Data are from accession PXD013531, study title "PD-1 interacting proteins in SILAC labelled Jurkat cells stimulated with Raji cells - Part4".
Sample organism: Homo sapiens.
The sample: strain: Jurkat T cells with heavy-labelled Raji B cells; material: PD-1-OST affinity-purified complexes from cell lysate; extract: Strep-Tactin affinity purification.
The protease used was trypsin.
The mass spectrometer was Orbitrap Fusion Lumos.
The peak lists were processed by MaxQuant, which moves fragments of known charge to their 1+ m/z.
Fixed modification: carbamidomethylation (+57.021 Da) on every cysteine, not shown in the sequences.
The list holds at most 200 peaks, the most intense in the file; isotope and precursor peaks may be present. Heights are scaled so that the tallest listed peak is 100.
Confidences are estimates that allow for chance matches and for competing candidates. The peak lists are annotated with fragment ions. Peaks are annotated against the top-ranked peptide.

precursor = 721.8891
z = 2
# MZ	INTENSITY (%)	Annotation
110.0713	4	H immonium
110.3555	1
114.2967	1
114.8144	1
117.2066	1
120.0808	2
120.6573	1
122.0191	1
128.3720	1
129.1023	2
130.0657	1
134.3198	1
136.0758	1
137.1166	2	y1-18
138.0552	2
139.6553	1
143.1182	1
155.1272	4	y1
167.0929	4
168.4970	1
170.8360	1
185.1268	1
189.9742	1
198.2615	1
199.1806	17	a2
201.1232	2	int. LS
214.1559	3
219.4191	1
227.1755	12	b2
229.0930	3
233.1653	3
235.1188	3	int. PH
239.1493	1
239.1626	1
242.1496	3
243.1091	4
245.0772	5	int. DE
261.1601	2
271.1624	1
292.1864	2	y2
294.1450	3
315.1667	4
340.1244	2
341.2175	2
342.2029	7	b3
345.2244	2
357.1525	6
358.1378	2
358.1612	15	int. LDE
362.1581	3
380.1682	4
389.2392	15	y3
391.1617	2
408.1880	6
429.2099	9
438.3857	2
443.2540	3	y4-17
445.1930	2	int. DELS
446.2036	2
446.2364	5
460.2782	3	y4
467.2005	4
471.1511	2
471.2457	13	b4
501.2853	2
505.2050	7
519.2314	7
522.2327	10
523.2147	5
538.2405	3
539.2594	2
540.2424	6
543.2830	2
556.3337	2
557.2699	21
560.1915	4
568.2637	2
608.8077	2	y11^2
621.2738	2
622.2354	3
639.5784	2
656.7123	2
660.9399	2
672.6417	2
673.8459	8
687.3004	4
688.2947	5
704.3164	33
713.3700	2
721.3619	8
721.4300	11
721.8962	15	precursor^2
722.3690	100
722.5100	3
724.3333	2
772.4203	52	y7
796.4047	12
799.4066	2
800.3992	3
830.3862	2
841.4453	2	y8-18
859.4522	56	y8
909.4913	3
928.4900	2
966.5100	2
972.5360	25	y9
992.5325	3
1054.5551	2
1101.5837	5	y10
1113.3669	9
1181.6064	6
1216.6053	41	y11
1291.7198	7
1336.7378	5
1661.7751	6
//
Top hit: LLDELSPNTAPHK(+8.01) (near certain, 99%)
Modified residues: a heavy SILAC label on K13
Formula: C57[13C]6H103N15[15N]2O21
Intensity explained: 41%
Cleavages seen: 9 of 12
Species: Homo sapiens